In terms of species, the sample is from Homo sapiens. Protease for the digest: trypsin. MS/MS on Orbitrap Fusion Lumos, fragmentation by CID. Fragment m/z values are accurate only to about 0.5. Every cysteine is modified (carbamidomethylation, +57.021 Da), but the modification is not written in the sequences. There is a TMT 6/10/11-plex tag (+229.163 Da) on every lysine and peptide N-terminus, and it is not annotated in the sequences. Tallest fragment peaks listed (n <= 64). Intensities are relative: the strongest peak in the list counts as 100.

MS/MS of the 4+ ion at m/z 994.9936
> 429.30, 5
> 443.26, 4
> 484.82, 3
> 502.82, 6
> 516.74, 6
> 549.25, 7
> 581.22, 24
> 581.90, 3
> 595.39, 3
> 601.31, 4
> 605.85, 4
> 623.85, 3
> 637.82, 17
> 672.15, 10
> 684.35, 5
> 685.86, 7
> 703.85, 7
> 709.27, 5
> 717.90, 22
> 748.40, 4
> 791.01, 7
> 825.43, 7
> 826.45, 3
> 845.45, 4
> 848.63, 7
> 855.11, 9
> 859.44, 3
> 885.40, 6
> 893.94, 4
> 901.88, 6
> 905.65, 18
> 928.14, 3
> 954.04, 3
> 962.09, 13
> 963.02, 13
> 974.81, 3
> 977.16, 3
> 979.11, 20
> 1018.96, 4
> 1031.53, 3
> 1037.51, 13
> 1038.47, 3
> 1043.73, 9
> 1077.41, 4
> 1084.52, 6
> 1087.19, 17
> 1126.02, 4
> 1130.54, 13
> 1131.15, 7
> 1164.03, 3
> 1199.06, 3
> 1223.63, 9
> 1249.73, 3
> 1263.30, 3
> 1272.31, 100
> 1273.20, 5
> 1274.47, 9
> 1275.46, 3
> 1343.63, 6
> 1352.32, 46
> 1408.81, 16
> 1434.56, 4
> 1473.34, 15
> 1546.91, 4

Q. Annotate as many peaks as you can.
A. y5 at 595.39; y7 +TE at 825.43; y9 +PD at 1037.51; y11^2 +WK at 791.01; y13^2 +GA at 855.11; y14^2 +T at 905.65; y15^2 +L at 962.09; y16^2 +Y at 1043.73; y17^2 +S at 1087.19; y18^2 +S at 1130.54; y19^2 +W at 1223.63; y20^2 +P at 1272.31; y21^2 +C at 1352.32; y22^2 +I at 1408.81; y23^2 +E at 1473.34; y24^2 +F at 1546.91; b3 +QEN at 601.31; b4 +M[+15.9949] at 748.40; b5 +H at 885.40; b5^2 at 443.26; b6^2 +F at 516.74; b7^2 +E at 581.22; b8 +I at 1274.47; b8^2 at 637.82; b9 +C at 1434.56; b9^2 at 717.90; b11^2 +PW at 859.44; b15^2 at 1084.52; b18^2 +TGA at 1199.06; y9 isotope at 1038.47; b8 isotope at 1275.46

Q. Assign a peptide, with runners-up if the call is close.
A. QENM[+15.9949]HFEICPWSSYLTGAWKPDTEHAVIR, 0.99